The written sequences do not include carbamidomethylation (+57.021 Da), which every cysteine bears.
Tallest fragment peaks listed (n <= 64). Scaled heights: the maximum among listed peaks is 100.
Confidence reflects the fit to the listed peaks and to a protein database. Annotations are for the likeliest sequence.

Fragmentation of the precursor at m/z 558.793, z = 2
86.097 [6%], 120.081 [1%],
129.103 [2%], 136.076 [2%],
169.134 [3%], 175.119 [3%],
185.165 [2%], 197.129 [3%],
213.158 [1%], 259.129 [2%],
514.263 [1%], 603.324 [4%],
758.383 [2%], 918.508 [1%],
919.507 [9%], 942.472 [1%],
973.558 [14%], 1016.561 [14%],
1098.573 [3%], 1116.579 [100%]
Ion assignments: 175.12 -> y1; 603.32 -> y5; 973.56 -> y8; 514.26 -> b4; 758.38 -> b6; 942.47 -> b8; 1116.58 -> parent; 86.10 -> immonium L/I; 120.08 -> immonium F
Interpretation: [Formyl]-DITRPFPSR
How sure: 0.80
Precursor neutral mass: 1115.571 Da

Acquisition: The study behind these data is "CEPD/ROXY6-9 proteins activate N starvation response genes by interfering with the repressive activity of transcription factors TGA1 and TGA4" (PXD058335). Organism(s): Arabidopsis thaliana. Sample conditions: strain: Col-0; material: root; treatment: biotin 150 µM, 1 h; extract: streptavidin pull-down of biotinylated proteins. The digestion used trypsin. Which instrument? Q Exactive HF. Fragment m/z values are singly charged equivalents where a charge could be assigned, and as recorded otherwise.